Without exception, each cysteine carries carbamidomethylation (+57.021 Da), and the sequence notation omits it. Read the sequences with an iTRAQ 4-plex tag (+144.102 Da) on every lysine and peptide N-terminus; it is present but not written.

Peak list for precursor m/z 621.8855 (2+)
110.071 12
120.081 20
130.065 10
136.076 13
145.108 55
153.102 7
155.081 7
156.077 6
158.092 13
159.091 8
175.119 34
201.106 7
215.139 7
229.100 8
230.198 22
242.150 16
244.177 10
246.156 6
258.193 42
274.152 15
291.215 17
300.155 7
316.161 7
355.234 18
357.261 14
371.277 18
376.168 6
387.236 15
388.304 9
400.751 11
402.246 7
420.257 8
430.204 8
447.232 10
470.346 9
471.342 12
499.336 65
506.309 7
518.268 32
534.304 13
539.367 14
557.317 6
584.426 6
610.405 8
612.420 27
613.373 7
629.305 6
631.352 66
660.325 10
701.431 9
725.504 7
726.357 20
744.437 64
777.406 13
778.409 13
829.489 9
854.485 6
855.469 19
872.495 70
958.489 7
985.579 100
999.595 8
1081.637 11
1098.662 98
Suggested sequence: LLQIIANTGR
Confidence in the match: 0.99
Modified residues: only the fixed ones
Matched intensity: 60%
Bond coverage: 7 of 9
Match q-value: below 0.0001
Protein: Armadillo-like helical domain containing 1 (Armh1, E9Q963)
Location: 128-137
Annotated peaks:
m/z 175.119: y1 +R
m/z 447.232: y4 +NTG
m/z 518.268: y5 +A
m/z 631.352: y6 +I
m/z 744.437: y7 +I
m/z 872.495: y8 +Q
m/z 985.579: y9 +L
m/z 258.193: b1 +L
m/z 371.277: b2 +L
m/z 499.336: b3 +Q
m/z 612.420: b4 +I
m/z 725.504: b5 +I
m/z 158.092: y1-NH3
m/z 316.161: y3-NH3
m/z 430.204: y4-NH3
m/z 854.485: y8-H2O
m/z 855.469: y8-NH3
m/z 230.198: a1
m/z 471.342: a3
m/z 584.426: a4
m/z 613.373: prec-NH3++
m/z 242.150: int(LQ)
m/z 355.234: int(LQI)
m/z 145.108: cleaved tag

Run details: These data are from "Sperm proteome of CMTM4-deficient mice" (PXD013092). The sample originates from Mus musculus. Experimental condition: material: sperm; itraq mix: Cmtm4 knockout and wild type. Digestion of the proteins employed trypsin. The mass spectrometer was Q Exactive.